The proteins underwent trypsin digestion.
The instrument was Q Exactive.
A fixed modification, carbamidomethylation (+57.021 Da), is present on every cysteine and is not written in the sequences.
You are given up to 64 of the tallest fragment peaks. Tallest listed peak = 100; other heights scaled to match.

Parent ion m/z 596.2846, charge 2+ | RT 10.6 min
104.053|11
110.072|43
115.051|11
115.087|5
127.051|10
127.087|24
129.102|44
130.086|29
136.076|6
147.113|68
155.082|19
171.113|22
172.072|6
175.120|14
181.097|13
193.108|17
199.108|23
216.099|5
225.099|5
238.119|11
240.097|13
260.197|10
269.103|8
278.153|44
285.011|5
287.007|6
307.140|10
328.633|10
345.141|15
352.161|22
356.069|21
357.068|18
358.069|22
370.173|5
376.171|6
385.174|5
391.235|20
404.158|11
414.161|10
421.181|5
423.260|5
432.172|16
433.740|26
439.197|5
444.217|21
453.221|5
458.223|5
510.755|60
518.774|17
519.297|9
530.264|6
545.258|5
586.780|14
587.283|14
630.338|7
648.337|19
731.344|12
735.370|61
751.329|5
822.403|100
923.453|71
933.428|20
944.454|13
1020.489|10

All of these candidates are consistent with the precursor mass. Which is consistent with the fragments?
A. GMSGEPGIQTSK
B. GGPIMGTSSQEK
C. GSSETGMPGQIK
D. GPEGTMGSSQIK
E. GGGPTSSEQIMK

The answer is GGGPTSSEQIMK, option E. Matched b and y ions per candidate: 1 for A, 2 for B, 2 for C, 3 for D and 12 for E.

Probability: 99%
What each peak is:
147.113 y(1)
278.153 y(2)
391.235 y(3)
519.297 y(4)
648.337 y(5)
735.370 y(6)
822.403 y(7)
923.453 y(8)
510.755 y(9) 2+
115.051 b(2)
172.072 b(3)
370.173 b(5)
129.102 y(1)-H2O
130.086 y(1)-NH3
453.221 y(8)-H2O 2+
530.264 y(10)-H2O 2+
352.161 b(5)-H2O
439.197 b(6)-H2O
587.283 precursor-H2O 2+
127.087 internal-GP-CO
155.082 internal-GP
171.113 internal-PT-CO
181.097 internal-PT-H2O
199.108 internal-PT
345.141 internal-SEQ
432.172 internal-SSEQ
458.223 internal-SEQI
104.053 M immonium